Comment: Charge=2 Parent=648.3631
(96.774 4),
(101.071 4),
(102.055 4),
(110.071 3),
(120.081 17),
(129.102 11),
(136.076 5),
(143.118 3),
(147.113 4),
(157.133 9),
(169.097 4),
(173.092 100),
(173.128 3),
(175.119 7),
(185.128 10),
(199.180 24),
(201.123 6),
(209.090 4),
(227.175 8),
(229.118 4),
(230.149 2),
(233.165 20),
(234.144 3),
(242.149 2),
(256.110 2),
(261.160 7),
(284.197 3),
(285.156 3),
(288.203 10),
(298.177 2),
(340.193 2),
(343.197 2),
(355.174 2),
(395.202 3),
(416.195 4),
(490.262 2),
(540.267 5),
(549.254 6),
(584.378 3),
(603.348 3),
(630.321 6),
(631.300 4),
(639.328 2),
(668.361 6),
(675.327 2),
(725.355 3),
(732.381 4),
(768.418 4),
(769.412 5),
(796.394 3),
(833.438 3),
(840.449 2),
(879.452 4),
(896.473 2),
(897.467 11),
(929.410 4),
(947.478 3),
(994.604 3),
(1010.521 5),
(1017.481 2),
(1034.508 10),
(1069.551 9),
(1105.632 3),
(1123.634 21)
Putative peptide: LIGATKPLEAEPG (firm)
Molecular formula: C58H98N14O19; Mass error: -1.2 ppm; Backbone bonds with an ion: 5 of 12; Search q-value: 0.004; Precursor neutral mass: 1294.712 Da; Order not shown by the fragments: A4-T5, P7-E11, P12-G13
Fragment matches: 173.092 is y(2), 840.449 is y(8), 1069.551 is y(11), 227.175 is b(2), 284.197 is b(3), 584.378 is b(6), 1123.634 is b(11), 1105.632 is b(11)-H2O, 199.180 is a(2), 242.149 is int(IGA), 343.197 is int(IGAT), 540.267 is int(PLEAE), 102.055 is imm(E)

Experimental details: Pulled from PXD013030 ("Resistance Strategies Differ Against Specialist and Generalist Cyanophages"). Conditions of this sample: organism: Synechococcus; treatment: cyanophage infection. Digestion was done with trypsin. Acquisition details: instrument Q Exactive, fragmentation HCD.